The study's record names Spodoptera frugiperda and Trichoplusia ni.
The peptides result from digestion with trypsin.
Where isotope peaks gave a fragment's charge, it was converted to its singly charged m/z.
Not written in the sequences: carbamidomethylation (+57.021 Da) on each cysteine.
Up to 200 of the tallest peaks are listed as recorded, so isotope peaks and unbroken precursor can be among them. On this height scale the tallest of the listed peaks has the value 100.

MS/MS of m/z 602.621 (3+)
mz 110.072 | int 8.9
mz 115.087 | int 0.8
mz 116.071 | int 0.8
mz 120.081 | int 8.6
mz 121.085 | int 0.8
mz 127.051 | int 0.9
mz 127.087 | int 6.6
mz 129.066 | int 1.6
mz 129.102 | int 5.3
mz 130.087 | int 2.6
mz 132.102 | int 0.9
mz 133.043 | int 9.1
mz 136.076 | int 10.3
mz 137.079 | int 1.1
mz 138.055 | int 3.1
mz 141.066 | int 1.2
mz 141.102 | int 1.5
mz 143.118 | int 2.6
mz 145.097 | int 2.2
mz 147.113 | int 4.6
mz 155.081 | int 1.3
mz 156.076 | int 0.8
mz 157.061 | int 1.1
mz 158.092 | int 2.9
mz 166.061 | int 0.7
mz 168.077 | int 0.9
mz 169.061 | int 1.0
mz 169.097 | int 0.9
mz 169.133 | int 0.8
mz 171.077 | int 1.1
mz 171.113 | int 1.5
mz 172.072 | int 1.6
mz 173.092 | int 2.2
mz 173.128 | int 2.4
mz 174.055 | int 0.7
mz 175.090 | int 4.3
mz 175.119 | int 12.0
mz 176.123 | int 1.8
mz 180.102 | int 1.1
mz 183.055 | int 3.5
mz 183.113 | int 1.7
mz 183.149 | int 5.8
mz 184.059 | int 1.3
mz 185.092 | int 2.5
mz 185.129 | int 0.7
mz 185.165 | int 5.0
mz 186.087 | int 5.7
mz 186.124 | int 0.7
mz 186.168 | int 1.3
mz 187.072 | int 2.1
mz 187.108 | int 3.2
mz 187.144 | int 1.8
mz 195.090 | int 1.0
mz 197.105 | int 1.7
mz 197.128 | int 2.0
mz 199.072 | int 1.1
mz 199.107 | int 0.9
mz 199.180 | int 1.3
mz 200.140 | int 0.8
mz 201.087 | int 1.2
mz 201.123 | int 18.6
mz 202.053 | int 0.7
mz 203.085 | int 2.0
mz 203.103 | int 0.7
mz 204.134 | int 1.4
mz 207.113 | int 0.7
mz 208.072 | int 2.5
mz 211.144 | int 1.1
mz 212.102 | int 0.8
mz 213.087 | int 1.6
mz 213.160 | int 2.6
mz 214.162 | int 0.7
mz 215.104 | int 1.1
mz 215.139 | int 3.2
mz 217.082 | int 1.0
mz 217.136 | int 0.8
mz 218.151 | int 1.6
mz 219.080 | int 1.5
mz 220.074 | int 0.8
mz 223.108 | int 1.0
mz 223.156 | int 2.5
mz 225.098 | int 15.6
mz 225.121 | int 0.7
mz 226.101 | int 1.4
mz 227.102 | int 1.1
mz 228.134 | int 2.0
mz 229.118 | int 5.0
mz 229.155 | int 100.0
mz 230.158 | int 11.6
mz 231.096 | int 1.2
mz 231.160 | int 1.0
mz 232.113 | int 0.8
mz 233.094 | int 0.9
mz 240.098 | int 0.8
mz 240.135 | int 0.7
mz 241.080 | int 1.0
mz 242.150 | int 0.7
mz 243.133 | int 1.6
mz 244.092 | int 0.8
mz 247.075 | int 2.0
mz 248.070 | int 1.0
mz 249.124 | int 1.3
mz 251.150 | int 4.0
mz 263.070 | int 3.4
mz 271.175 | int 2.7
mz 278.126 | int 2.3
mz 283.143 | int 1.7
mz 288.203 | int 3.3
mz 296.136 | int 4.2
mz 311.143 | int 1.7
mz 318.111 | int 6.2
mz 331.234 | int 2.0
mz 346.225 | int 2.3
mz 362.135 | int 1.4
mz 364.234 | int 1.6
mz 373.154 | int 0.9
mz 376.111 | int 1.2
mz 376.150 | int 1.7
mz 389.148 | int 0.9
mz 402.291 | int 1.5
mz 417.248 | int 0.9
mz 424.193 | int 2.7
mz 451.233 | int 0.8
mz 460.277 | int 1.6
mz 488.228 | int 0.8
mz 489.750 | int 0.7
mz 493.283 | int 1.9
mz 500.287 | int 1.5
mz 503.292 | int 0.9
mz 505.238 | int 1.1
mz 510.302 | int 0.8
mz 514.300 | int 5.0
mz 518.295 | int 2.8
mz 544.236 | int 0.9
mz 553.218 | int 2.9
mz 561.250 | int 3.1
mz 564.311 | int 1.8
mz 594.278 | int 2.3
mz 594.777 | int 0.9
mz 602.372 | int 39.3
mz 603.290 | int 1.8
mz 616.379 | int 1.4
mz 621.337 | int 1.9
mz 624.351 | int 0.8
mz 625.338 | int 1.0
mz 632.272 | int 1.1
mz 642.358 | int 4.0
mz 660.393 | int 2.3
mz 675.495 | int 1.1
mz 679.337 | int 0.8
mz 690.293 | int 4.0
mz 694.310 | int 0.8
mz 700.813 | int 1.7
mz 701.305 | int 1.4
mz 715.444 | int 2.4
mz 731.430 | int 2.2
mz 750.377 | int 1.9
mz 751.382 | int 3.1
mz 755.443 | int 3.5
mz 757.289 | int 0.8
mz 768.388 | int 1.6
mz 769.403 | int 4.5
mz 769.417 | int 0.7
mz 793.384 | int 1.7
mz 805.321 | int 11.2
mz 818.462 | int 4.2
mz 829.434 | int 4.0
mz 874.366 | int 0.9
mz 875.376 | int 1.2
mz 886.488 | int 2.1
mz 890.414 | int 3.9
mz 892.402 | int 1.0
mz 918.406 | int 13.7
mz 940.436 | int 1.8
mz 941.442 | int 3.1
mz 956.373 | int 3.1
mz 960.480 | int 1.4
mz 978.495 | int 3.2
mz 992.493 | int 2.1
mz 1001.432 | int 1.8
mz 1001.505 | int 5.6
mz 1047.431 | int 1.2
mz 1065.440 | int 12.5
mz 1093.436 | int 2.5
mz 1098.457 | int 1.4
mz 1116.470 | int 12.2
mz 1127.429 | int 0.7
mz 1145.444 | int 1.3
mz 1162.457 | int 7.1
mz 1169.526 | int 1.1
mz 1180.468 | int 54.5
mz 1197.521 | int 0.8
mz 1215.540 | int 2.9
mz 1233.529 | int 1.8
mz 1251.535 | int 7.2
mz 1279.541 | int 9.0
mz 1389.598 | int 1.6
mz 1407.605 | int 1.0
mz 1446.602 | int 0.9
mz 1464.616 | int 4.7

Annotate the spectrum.
110.072 imm. H; 132.102 y1; 143.118 int GL-CO; 158.092 int QG-CO; 171.113 int GL; 186.087 int QG; 187.108 int DV-CO; 197.105 a2; 200.140 int VQ-CO; 201.123 int DL-CO; 211.144 y2-H2O; 215.104 int DV; 225.098 b2; 226.101 b2 M+1; 228.134 int VQ; 229.118 int DL; 229.155 y2; 230.158 y2 M+1; 231.160 y2 M+2; 263.070 int M[Oxidation]D; 278.126 b3-H2O; 296.136 b3; 362.135 int M[Oxidation]DV; 376.150 int DLM[Oxidation]; 424.193 b4; 561.250 b5; 690.293 b6; 805.321 b7; 890.414 a8; 918.406 b8; 1047.431 b9-H2O; 1065.440 b9; 1116.470 b10-CH4SO; 1162.457 b10-H2O; 1180.468 b10; 1215.540 b11-CH4SO; 1251.535 a11; 1279.541 b11; 1407.605 b12; 1446.602 b13-H2O; 1464.616 b13

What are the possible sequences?
SHAQHEDLM[Oxidation]DVQGLPI [99%]